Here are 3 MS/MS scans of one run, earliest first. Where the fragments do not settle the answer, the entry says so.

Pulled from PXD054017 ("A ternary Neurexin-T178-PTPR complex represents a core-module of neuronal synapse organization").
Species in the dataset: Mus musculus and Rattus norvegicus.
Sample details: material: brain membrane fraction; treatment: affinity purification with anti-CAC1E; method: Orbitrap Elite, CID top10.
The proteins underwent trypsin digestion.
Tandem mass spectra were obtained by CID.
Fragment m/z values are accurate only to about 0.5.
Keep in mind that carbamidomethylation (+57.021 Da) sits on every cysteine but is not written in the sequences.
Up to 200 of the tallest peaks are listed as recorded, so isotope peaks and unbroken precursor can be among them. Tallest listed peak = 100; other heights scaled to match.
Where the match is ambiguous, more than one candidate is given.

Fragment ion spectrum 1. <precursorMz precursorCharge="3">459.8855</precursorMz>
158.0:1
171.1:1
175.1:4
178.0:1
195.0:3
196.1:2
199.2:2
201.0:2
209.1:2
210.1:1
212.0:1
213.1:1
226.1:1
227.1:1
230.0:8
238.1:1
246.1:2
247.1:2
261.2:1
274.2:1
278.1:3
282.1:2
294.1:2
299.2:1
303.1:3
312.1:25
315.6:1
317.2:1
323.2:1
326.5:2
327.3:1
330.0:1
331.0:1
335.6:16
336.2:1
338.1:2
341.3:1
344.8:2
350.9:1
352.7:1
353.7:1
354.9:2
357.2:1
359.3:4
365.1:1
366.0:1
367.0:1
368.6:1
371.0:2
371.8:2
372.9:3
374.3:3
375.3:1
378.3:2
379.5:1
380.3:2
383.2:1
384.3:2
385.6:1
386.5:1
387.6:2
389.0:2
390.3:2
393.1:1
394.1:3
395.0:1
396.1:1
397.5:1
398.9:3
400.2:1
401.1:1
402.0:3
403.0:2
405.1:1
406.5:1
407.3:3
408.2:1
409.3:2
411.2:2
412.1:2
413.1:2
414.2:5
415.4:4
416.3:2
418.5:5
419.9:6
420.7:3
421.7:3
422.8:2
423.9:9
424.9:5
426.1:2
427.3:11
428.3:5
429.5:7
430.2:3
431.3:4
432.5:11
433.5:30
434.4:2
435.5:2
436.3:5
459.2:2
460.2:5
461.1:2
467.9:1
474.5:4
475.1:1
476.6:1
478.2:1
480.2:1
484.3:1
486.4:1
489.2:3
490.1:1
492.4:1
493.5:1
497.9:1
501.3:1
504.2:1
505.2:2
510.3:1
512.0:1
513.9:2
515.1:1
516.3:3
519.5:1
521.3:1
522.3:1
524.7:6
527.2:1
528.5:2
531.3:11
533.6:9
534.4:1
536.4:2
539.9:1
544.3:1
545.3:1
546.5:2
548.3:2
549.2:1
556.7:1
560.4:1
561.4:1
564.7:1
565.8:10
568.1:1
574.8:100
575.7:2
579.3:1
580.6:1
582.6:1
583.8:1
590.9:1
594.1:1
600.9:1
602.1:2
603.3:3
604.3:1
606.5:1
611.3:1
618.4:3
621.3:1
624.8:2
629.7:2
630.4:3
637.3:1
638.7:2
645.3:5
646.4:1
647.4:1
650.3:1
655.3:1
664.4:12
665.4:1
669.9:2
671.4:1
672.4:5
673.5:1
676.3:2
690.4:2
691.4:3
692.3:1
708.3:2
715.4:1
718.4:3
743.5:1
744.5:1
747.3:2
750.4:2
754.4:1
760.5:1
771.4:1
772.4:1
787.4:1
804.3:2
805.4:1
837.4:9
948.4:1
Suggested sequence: not identified
Measured neutral mass: 1376.635 Da

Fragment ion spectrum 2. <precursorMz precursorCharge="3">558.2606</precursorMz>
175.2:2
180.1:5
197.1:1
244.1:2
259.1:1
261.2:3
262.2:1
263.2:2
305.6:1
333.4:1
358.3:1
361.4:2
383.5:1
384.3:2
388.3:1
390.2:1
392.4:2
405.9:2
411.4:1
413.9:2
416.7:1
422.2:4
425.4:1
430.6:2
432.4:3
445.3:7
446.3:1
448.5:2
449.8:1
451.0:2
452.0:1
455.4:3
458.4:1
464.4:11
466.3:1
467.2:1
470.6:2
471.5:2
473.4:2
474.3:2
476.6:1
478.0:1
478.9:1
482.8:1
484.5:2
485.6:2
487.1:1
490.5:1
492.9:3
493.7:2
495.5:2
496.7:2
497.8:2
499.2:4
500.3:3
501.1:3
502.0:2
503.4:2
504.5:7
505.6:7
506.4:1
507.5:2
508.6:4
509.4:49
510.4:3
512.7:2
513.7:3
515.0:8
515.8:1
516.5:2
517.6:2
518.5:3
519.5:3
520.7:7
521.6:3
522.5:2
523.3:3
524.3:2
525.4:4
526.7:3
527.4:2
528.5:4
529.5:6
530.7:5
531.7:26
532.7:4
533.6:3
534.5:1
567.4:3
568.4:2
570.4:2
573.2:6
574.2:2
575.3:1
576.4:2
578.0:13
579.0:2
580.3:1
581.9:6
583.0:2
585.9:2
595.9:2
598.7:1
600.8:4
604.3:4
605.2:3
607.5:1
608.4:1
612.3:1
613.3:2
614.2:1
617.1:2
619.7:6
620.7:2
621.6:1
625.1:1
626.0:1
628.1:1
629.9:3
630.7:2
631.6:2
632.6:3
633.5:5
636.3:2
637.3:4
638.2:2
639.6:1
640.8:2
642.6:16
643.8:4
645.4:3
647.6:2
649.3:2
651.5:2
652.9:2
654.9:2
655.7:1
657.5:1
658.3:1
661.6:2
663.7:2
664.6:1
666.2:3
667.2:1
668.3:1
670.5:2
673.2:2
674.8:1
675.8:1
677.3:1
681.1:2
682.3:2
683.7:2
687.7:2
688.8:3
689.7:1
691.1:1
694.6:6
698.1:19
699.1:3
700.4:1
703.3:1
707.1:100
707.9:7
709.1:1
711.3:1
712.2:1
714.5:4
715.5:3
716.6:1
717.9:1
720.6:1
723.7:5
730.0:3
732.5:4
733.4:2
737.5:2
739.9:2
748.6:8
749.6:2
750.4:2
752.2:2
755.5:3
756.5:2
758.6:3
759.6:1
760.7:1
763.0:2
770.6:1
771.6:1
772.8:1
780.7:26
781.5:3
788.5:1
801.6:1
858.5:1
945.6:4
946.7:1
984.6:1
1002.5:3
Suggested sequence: IM[Oxidation]EEFFQQGDKER, 98%
Molecular formula: C72H109N19O25S | Theoretical neutral mass: 1671.7563 Da | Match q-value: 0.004 | Measured neutral mass: 1671.760 Da
Assignments:
- y11(2+), 707.1
- y12(2+), 780.7
- y11-H2O(2+), 698.1
- y10(2+), 642.6
- y9(2+), 578.0
- y12-H2O(3+) or y12-NH3(3+), 515.0
- y5, 604.3
- b2, 261.2
- y3, 432.4
- b5, 666.2
- b5 iso1, 667.2

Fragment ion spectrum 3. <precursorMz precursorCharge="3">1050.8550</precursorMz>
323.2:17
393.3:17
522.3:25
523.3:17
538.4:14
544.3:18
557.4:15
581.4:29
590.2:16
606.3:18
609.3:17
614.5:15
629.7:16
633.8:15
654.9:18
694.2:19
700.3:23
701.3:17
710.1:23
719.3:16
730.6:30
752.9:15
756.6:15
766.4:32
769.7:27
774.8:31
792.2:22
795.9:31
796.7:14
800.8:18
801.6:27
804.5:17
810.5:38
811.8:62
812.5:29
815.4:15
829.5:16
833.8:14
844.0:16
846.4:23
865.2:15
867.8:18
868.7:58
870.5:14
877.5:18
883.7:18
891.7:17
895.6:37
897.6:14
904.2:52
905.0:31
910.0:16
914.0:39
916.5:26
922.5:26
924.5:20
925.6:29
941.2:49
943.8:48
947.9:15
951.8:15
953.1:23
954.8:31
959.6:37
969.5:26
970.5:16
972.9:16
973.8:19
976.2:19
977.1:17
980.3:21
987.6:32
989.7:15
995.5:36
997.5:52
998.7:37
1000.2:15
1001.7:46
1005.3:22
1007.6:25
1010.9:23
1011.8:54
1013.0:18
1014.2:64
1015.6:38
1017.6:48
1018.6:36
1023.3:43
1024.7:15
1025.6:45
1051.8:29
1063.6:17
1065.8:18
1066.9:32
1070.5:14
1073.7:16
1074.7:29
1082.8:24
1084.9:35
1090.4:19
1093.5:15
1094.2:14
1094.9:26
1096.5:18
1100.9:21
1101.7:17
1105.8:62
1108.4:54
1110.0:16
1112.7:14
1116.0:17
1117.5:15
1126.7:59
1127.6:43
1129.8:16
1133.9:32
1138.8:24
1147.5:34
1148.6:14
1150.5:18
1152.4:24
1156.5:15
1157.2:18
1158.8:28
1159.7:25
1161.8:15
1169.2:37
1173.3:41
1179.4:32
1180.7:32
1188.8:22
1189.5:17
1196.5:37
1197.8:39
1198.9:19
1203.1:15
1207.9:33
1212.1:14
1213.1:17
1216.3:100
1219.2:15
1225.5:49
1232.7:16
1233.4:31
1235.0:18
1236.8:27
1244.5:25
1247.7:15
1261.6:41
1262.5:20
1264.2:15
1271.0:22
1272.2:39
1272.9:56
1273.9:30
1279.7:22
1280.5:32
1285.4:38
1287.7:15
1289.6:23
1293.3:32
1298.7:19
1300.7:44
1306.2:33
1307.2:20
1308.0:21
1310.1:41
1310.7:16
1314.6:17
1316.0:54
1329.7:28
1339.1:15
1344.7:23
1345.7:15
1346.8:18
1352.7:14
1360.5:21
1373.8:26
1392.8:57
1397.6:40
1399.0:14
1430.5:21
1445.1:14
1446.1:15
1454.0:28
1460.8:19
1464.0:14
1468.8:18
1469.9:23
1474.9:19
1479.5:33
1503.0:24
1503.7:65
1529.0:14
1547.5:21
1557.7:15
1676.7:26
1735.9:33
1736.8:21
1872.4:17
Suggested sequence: EGGISLEDWLCAQYLAFATTDSLSYIVK, 90%
Molecular formula: C143H216N32O46S | Theoretical neutral mass: 3149.5267 Da | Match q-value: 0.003 | Measured neutral mass: 3149.543 Da
Assignments:
- b14(2+), 811.8
- y10, 1126.7
- b15(2+), 868.7
- b16(2+), 904.2
- y9, 1025.6
- y10 iso1, 1127.6
- y24(2+), 1397.6
- y11, 1197.8
- b15, 1735.9
- b9, 987.6
- y21(2+), 1233.4
- y4, 522.3
- y19(2+), 1082.8
- y12, 1344.7
- y15(2+), 846.4
- b15 iso1, 1736.8
- y8, 924.5
- y11 iso1, 1198.9
- y5, 609.3
- b19(2+), 1063.6
- b6, 557.4
- y12 iso1, 1345.7